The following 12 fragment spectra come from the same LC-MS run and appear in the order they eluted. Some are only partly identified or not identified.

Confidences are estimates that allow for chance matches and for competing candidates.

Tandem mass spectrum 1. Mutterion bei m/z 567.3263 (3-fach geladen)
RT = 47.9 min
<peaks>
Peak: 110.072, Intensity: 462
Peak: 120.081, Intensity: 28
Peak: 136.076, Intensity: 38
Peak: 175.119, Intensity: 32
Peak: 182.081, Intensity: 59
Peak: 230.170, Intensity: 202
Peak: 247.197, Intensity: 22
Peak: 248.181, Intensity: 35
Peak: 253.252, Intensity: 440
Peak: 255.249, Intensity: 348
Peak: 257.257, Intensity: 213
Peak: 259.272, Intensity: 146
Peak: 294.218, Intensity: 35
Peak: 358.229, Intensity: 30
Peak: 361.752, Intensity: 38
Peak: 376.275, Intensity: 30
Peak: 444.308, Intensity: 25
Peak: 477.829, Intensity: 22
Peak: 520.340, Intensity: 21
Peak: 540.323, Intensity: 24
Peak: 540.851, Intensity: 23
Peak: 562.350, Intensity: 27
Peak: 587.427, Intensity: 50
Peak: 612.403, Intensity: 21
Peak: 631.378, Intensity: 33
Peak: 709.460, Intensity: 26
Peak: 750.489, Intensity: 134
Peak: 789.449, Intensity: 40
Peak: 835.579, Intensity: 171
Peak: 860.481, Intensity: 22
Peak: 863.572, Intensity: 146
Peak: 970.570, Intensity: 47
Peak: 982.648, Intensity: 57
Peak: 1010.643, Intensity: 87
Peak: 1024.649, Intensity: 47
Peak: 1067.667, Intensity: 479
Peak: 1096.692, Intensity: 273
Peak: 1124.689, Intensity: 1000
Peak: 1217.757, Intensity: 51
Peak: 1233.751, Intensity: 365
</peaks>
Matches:
#1 [TMT6plex]-K[TMT6plex]YIFGGHVSAY: 99%
Mass error: +4.2 ppm | Explained intensity: 61% | Backbone bonds with an ion: 8 of 10 | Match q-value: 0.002 | Observed mass: 1698.957 Da | Specificity: one end was not made by the enzyme
Matched peaks: 1124.689 -> b(6) | 1067.667 -> b(5) | 110.072 -> Imm-H | 1096.692 -> a(6) | 230.170 -> tag ion | 835.579 -> a(3) | 863.572 -> b(3) | 750.489 -> b(2) | 1010.643 -> b(4) | 182.081 -> y(1) | 982.648 -> a(4) | 587.427 -> b(1) | 136.076 -> Imm-Y | 294.218 -> b(1)++ | 631.378 -> b(7)++ | 120.081 -> Imm-F

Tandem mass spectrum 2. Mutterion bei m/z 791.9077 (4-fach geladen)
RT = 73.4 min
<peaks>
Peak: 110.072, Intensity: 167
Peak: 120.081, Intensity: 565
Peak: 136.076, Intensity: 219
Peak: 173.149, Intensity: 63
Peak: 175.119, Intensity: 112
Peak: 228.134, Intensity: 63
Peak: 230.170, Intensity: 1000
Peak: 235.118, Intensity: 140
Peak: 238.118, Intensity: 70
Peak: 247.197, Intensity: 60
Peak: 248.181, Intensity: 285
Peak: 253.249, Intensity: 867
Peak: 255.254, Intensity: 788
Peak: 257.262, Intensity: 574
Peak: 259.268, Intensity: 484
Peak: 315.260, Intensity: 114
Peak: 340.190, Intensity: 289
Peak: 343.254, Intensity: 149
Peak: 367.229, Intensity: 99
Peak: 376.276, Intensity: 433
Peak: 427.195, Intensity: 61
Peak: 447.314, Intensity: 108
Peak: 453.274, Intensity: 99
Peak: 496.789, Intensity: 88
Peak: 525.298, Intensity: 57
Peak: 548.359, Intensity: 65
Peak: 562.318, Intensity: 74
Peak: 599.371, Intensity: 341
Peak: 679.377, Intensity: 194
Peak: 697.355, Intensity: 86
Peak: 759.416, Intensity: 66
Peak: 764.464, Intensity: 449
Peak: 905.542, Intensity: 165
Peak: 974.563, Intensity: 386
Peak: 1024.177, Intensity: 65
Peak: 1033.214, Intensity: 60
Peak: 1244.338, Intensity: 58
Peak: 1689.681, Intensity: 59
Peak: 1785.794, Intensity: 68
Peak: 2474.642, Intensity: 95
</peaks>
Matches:
#1 [+229.1629]-HTGPGILSMANAGP[+15.9949]GTNGSQFLIC[+45.9877]TAK[+229.1629] at M+1: 65%
#2 [+229.1629]-HTGPGILSM[+15.9949]ANAGPGTN[+0.9840]GSQFLIC[+45.9877]TAK[+229.1629]: 15%
#3 [+229.1629]-HTGPGILSM[+15.9949]ANAGPGTNGSQFLIC[+45.9877]TAK[+229.1629] at M+1: 5%
Protein: adenosylhomocysteinase (KIW84_061324, A0A9D5A6M9) | Taxon: Pisum sativum | Observed mass: 3163.602 Da (M+1 peak)
Matched peaks for the first candidate: 230.170 -> tag ion | 120.081 -> Imm-F | 376.276 -> y(1) | 974.563 -> b(8)-H2O | 340.190 -> b(5)++ | 679.377 -> b(5) | 110.072 -> Imm-H | 905.542 -> b(7) | 447.314 -> y(2) | 453.274 -> b(7)++ | 367.229 -> b(1) | 496.789 -> b(8)++ | 697.355 -> y(4) | 548.359 -> y(3) | 525.298 -> b(3)

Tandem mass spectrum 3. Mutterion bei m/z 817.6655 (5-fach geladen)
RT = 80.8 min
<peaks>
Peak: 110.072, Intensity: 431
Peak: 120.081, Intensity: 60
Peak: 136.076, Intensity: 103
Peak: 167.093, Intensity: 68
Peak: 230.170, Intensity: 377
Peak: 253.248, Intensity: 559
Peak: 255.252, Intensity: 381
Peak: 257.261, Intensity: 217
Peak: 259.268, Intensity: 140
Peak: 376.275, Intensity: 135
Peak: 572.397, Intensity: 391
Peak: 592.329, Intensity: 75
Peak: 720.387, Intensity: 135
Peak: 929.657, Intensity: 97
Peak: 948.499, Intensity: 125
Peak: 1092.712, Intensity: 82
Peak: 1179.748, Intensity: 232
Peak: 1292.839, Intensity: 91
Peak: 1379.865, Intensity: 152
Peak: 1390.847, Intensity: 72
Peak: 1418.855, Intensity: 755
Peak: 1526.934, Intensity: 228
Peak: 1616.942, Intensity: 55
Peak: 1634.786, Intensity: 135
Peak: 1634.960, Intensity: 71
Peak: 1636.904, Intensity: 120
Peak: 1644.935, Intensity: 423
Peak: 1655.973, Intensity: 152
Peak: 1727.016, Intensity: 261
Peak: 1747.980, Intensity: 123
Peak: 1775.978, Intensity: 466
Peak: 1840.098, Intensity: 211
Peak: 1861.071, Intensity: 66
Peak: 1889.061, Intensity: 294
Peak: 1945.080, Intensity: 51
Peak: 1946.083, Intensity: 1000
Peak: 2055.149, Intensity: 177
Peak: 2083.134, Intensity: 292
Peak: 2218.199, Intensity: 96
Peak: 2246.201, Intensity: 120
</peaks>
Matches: no peptide assigned
Observed mass: 4083.291 Da

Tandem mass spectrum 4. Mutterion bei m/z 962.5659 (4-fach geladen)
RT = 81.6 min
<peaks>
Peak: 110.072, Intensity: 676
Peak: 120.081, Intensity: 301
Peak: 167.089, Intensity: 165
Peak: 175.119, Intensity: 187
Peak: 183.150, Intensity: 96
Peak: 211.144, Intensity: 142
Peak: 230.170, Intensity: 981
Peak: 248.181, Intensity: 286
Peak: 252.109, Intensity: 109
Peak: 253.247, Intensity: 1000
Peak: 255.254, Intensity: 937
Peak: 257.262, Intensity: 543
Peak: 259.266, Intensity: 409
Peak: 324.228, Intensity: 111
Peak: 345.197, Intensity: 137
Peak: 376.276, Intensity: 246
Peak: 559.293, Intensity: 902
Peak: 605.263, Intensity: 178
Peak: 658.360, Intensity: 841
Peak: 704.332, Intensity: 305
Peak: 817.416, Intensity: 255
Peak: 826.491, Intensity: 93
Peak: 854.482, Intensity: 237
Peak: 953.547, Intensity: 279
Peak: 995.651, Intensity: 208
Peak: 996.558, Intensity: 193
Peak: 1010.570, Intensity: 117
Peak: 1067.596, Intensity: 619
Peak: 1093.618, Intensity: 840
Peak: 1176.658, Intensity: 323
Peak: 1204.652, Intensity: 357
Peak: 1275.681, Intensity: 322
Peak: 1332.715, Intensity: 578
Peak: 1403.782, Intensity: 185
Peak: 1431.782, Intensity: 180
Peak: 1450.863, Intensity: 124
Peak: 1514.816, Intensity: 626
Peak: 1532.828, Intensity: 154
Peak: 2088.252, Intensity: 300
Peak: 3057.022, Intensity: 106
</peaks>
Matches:
#1 [TMT6plex]-DVDVPVVGGHAGVTILPLLSQVK[TMT6plex]PPSSFTTK[TMT6plex] at M+1: 98%
Explained intensity: 69% | Backbone bonds with an ion: 17 of 30 | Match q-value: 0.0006 | Protein: Malate dehydrogenase (KIW84_025062, A0A9D4YJF5) | Taxon: Pisum sativum | Observed mass: 3846.234 Da (M+1 peak)
Matched peaks: 230.170 -> tag ion | 559.293 -> b(3) | 658.360 -> b(4) | 1093.618 -> y(8) | 110.072 -> Imm-H | 1514.816 -> b(14)-H2O | 1067.596 -> b(9) | 1332.715 -> b(12) | 1204.652 -> b(10) | 1176.658 -> a(10) | 1275.681 -> b(11) | 120.081 -> Imm-F | 2088.252 -> y(15) | 953.547 -> b(7) | 376.276 -> y(1) | 854.482 -> b(6) | 996.558 -> y(7) | 1403.782 -> a(13) | 1431.782 -> b(13) | 1532.828 -> b(14) | 211.144 -> internal-LP | 345.197 -> b(1) | 1450.863 -> y(9) | 1010.570 -> b(8) | 324.228 -> internal-ILP | 252.109 -> internal-GGH | 183.150 -> internal-LP-CO | 826.491 -> a(6)

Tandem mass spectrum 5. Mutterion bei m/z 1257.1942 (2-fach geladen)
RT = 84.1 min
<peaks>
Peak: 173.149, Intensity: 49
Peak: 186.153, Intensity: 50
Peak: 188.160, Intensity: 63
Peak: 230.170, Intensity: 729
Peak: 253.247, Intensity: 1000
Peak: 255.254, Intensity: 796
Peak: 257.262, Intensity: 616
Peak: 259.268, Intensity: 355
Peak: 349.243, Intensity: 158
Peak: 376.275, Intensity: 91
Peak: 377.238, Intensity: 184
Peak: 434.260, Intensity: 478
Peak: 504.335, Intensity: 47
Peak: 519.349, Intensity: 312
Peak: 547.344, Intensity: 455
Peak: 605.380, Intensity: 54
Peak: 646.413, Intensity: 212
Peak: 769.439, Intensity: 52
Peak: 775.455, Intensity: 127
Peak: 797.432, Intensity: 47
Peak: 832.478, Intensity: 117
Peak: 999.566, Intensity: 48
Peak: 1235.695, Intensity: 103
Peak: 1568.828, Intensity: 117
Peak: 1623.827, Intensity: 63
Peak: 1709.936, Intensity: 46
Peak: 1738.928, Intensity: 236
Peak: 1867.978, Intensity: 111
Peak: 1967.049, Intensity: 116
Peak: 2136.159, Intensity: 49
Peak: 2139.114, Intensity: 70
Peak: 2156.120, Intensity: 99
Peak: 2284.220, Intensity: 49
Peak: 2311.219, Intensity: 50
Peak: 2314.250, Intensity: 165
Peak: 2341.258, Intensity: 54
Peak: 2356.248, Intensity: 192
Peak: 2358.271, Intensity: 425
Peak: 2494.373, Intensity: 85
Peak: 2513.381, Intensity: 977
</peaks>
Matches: unknown
Observed mass: 2512.374 Da

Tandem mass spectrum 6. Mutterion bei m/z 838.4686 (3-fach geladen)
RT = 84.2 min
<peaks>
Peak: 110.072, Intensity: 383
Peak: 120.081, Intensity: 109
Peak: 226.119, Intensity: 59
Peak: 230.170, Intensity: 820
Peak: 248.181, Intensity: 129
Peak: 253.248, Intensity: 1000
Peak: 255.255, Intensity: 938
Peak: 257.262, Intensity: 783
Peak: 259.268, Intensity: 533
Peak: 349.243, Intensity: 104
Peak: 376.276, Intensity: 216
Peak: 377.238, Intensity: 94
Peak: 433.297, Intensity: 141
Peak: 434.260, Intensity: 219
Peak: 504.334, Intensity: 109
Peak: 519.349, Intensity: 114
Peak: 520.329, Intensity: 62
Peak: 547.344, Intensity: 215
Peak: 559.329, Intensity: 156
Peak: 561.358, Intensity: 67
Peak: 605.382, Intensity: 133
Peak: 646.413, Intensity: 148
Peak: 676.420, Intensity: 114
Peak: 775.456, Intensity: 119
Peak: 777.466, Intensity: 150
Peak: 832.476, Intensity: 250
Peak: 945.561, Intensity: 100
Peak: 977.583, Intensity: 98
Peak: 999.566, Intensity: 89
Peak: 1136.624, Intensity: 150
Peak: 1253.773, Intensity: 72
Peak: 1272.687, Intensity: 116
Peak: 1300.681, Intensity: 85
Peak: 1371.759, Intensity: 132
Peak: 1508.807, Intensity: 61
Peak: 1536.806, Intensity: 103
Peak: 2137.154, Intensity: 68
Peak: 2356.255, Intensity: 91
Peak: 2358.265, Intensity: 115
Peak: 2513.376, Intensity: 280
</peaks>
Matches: no reliable match
Observed mass: 2512.384 Da

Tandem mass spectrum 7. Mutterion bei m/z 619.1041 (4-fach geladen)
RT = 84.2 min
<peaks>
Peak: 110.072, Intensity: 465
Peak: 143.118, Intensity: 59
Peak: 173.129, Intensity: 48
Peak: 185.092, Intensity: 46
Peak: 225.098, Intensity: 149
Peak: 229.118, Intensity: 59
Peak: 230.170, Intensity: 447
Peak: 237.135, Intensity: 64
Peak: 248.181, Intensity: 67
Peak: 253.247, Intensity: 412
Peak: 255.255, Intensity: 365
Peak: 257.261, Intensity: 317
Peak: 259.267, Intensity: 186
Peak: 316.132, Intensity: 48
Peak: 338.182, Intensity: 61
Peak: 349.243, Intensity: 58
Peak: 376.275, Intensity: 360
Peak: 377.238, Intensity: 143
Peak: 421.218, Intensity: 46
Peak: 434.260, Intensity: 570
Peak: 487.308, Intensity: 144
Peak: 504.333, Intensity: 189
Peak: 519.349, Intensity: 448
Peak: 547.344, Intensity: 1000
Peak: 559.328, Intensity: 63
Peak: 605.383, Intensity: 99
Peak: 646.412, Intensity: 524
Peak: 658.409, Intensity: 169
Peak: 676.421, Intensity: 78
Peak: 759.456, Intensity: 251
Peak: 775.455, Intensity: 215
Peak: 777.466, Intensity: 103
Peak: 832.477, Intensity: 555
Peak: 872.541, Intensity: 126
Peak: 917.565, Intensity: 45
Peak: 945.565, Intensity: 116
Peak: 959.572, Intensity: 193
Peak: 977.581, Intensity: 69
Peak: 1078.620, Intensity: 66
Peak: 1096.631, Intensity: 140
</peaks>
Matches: none found
Observed mass: 2472.387 Da

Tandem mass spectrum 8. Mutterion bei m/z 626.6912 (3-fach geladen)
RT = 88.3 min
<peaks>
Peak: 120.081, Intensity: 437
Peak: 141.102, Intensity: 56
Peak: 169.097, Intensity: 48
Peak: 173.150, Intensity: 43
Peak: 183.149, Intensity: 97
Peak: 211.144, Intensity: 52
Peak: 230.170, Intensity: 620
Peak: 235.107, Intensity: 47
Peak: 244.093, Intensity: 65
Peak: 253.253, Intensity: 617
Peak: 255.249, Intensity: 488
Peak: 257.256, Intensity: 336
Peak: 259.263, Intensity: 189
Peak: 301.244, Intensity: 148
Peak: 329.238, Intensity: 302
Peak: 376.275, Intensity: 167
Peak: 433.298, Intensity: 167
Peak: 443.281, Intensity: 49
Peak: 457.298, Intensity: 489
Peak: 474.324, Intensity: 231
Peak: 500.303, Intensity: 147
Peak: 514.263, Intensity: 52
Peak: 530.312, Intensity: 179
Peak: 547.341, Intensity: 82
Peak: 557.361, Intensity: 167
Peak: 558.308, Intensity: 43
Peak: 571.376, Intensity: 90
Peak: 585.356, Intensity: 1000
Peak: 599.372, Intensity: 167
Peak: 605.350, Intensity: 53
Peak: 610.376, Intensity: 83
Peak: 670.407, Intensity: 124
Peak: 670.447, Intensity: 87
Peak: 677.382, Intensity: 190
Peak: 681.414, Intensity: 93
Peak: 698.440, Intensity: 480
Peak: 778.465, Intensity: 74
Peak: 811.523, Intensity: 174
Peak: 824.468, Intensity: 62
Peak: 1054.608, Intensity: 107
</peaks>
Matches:
#1 [TMT6plex]-VQQLLQDFFN[Ammonia-loss]GK[TMT6plex]: 65%
Observed mass: 1877.052 Da
Matched peaks: 585.356 -> b(3) | 230.170 -> tag ion | 457.298 -> b(2) | 698.440 -> b(4) | 120.081 -> Imm-F | 329.238 -> b(1) | 677.382 -> y(4) | 530.312 -> y(3) | 811.523 -> b(5) | 433.298 -> y(2) | 557.361 -> a(3) | 376.275 -> y(1) | 301.244 -> a(1) | 1054.608 -> b(7) | 681.414 -> b(4)-NH3 | 670.447 -> a(4) | 244.093 -> internal-QD

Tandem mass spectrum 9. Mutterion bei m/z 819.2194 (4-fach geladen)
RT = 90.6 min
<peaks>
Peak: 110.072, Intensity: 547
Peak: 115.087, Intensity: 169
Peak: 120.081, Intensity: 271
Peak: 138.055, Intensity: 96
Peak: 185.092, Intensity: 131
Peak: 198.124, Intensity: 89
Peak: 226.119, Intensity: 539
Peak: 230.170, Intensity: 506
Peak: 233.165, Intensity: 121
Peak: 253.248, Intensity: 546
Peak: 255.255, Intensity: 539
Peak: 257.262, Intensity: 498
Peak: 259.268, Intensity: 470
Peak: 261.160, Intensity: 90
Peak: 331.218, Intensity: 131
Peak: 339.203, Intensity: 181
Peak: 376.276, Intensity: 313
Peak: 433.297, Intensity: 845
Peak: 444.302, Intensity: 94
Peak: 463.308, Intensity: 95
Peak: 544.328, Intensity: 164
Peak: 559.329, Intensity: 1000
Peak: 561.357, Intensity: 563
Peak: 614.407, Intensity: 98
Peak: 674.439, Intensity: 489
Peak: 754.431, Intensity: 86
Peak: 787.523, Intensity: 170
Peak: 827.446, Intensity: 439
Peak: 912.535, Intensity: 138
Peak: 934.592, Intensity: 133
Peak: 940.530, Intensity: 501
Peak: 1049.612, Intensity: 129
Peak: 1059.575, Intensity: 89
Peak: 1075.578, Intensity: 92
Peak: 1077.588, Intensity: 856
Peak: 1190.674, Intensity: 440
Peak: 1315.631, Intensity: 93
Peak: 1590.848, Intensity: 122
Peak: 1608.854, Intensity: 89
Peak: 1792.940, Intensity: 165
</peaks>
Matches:
#1 [TMT6plex]-GLITPGQSVLIEPTSGNTGIGLAFMAAAK[TMT6plex] at M+1: 50%
#2 [TMT6plex]-HIDLHDK[TMT6plex]ADRIQNAILNTIAEGK[TMT6plex] at M+1: 15%
The evidence is split between these peptides.
Observed mass: 3272.848 Da (M+1 peak)
Matched peaks for the first candidate: 230.170 -> tag ion | 376.276 -> y(1) | 120.081 -> Imm-F | 614.407 -> b(4)

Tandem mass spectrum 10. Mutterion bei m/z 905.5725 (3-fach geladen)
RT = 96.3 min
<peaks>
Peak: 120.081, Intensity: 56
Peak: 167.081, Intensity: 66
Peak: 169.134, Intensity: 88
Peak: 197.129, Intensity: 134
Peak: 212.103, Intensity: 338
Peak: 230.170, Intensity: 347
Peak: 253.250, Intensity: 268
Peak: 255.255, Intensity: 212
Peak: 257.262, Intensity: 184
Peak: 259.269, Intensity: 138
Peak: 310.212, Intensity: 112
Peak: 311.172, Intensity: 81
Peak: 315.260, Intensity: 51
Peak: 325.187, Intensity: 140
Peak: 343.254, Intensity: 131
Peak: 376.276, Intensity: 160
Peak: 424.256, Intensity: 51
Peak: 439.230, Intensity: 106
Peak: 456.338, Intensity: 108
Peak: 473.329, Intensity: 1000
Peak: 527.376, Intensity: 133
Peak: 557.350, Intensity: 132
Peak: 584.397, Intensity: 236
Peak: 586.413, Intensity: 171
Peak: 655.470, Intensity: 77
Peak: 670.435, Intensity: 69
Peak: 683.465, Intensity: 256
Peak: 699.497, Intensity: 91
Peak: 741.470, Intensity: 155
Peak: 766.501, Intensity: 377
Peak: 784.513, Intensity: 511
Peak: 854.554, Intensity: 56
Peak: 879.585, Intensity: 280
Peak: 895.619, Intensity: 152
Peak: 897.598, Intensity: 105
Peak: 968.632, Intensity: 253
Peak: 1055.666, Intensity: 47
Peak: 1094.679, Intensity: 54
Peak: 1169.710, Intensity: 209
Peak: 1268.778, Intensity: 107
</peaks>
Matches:
#1 [TMT6plex]-LLAGVTIASGGVLPNINPVLLPK[TMT6plex]: 75%
Observed mass: 2713.696 Da
Matched peaks: 473.329 -> y(2) | 784.513 -> b(6) | 766.501 -> b(6)-H2O | 230.170 -> tag ion | 212.103 -> internal-PN | 879.585 -> b(7)-H2O | 683.465 -> b(5) | 968.632 -> b(8) | 584.397 -> b(4) | 1169.710 -> b(11) | 586.413 -> y(3) | 376.276 -> y(1) | 895.619 -> y(6) | 325.187 -> internal-LPN | 197.129 -> internal-PV | 527.376 -> b(3) | 343.254 -> b(1) | 310.212 -> internal-VLP | 456.338 -> b(2) | 1268.778 -> b(12) | 439.230 -> internal-PNIN | 897.598 -> b(7) | 699.497 -> y(4) | 169.134 -> internal-PV-CO | 311.172 -> internal-NPV | 655.470 -> a(5) | 424.256 -> internal-VLPN | 315.260 -> a(1) | 1055.666 -> b(9)

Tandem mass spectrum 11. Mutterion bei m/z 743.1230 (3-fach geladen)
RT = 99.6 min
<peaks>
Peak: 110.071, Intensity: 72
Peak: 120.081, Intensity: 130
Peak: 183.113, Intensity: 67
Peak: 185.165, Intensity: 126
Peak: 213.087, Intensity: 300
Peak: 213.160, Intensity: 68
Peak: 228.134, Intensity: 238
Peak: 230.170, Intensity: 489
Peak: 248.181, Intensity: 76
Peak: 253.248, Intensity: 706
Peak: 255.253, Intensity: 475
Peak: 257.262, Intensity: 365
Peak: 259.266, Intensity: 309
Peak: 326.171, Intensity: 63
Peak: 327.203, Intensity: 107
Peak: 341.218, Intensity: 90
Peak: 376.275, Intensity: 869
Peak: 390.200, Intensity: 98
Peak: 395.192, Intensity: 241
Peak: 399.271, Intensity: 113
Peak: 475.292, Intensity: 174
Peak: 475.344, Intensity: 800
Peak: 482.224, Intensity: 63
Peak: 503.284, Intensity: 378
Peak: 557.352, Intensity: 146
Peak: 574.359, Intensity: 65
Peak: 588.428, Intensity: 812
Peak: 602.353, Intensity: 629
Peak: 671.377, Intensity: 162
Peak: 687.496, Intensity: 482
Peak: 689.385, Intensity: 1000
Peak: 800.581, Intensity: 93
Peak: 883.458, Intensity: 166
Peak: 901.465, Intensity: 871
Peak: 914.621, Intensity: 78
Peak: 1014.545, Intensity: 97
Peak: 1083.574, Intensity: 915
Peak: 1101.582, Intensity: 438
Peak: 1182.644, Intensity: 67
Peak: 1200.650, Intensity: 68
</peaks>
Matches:
#1 [+229.1629]-GCIVSPDLSVLNLVIVK[+229.1629]: 90%
Observed mass: 2226.347 Da
Matched peaks: 689.385 -> b(5) | 1083.574 -> b(9)-H2O | 901.465 -> b(7) | 376.275 -> y(1) | 588.428 -> y(3) | 475.344 -> y(2) | 602.353 -> b(4) | 230.170 -> tag ion | 687.496 -> y(4) | 1101.582 -> b(9) | 503.284 -> b(3) | 213.087 -> internal-PD | 228.134 -> internal-LN | 475.292 -> a(3) | 883.458 -> b(7)-H2O | 671.377 -> b(5)-H2O | 185.165 -> internal-IV-CO | 327.203 -> internal-VLN | 390.200 -> b(2) | 1014.545 -> b(8) | 800.581 -> y(5) | 341.218 -> internal-LNL | 914.621 -> y(6) | 213.160 -> internal-IV | 1200.650 -> b(10) | 1182.644 -> b(10)-H2O | 574.359 -> a(4) | 326.171 -> internal-PDL

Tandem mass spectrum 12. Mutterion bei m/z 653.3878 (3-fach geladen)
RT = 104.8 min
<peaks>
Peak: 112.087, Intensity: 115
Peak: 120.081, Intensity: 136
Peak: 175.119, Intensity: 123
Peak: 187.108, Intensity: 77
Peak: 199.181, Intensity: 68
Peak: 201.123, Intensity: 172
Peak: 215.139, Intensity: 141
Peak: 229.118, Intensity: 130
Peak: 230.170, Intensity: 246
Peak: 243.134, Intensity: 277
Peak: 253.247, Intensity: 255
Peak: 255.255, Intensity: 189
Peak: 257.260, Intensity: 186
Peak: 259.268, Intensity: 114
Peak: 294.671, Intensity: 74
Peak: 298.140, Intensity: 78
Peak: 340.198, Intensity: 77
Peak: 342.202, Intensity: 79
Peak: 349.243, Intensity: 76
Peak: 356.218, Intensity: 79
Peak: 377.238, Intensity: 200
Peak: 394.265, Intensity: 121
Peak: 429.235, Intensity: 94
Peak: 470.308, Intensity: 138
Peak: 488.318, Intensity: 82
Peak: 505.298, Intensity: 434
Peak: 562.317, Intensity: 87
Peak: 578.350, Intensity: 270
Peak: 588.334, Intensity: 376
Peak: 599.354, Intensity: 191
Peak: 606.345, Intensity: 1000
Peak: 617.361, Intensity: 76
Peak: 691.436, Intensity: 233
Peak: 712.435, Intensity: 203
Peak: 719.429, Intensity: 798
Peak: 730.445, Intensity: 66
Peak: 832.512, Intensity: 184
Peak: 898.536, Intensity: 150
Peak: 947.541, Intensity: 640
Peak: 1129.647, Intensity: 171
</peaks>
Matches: no peptide assigned
Observed mass: 1957.142 Da

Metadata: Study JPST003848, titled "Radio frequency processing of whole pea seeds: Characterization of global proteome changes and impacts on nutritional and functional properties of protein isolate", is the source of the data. The sample was prepared from Lathyrus oleraceus subsp. oleraceus. Recorded for this sample: material: seed protein isolate. Proteins were subjected to digestion with trypsin. Instrument for these spectra: Q Exactive.